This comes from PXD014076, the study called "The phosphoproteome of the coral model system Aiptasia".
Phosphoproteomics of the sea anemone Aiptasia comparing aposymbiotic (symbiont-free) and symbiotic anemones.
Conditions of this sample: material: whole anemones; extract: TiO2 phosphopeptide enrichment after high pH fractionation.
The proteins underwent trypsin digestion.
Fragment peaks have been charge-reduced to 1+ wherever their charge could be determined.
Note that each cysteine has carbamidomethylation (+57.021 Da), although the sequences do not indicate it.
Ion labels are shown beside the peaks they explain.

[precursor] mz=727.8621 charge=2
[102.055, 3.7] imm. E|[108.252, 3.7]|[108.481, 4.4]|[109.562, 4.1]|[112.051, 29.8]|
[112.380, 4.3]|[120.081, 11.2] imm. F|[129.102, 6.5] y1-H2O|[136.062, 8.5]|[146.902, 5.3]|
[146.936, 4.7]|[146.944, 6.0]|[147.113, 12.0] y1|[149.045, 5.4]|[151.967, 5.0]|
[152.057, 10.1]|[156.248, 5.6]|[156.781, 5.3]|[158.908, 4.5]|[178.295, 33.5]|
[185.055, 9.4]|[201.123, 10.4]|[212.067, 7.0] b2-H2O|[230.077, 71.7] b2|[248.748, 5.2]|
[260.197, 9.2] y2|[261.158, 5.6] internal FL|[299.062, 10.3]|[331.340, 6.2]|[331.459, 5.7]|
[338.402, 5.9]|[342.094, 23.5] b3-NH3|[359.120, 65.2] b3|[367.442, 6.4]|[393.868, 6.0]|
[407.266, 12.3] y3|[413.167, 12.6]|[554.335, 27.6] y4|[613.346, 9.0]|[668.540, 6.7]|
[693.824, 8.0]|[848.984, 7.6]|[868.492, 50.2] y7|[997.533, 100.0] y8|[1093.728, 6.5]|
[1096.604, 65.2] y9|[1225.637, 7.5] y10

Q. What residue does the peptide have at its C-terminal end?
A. Lysine (K)

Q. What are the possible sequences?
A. DNEVESQVFFLK
Estimated confidence: very high
Alternative assignments: none in contention

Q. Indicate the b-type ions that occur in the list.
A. b2 and b3.

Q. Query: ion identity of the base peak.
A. m/z 997.533 is due to y8, that is, the last 8 residues (ESQVFFLK), charge 1+.